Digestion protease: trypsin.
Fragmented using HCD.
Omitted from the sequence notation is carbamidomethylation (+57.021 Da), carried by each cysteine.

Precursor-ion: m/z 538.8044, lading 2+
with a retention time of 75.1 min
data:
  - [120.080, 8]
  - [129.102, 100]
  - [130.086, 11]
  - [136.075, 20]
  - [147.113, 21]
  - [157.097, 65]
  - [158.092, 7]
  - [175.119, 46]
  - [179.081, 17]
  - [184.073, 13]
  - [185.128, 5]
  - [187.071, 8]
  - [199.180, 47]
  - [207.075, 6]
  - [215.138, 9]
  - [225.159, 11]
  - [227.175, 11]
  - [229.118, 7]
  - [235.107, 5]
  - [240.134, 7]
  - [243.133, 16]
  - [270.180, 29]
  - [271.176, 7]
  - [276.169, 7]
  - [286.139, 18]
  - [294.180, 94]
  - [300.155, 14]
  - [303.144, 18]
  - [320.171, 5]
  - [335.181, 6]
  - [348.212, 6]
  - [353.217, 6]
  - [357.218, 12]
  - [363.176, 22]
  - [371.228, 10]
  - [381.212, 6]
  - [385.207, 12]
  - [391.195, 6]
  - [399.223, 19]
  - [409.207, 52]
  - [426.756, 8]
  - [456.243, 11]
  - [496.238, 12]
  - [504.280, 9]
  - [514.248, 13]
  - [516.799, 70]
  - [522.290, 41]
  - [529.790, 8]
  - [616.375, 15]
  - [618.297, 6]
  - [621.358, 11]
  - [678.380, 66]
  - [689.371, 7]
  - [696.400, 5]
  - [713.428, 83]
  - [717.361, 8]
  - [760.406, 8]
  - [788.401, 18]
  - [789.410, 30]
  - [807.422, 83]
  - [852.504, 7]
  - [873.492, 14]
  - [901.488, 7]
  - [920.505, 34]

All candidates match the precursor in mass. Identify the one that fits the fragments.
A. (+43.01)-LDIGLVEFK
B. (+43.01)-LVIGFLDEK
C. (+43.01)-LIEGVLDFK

Answer: C, (+43.01)-LIEGVLDFK.

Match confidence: confident
Peak identities:
120.080	immonium F
129.102	a1
130.086	y1-NH3
147.113	y1
157.097	b1
187.071	int(EG)
215.138	int(IE-CO)
229.118	int(LD)
243.133	int(IE)
270.180	b2
276.169	y2-H2O
286.139	int(EGV)
294.180	y2
300.155	int(IEG)
371.228	a3
381.212	b3-H2O
385.207	int(GVLD)
391.195	y3-H2O
399.223	b3
409.207	y3
456.243	b4
504.280	y4-H2O
522.290	y4
529.790	precursor-H2O++
621.358	y5
678.380	y6
789.410	y7-H2O
807.422	y7
920.505	y8